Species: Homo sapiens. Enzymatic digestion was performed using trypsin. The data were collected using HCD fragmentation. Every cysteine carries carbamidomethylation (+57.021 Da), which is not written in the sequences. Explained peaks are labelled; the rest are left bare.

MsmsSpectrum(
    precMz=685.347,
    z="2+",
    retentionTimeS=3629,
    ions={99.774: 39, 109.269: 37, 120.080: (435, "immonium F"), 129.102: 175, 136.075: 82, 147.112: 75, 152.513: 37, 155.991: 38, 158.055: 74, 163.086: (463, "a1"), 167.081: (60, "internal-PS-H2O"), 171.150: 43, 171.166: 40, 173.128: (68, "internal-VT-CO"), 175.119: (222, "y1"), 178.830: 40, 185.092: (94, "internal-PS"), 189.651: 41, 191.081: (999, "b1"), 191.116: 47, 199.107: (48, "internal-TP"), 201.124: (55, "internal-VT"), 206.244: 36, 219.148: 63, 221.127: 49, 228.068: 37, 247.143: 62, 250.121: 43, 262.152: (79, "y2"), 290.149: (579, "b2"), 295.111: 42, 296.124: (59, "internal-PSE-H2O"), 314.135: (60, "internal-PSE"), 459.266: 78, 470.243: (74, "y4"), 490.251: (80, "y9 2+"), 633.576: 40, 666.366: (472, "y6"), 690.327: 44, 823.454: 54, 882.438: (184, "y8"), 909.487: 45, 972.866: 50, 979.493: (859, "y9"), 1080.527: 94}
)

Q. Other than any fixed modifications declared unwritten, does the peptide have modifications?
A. Yes. Mods: carbamylation on the N-terminus.

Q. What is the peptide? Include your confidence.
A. (carb)-FVTPSEPVAHSR
Match probability: 99%

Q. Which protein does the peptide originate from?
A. Insulin receptor substrate 4 (IRS4, O14654), residues 399 to 410.

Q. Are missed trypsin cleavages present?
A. Missed cleavages: none.

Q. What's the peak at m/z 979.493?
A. The m/z 979.493 peak is y9, meaning the last 9 residues (PSEPVAHSR), charge 1+.

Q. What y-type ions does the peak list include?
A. y1, y2, y4, y6, y8 and y9.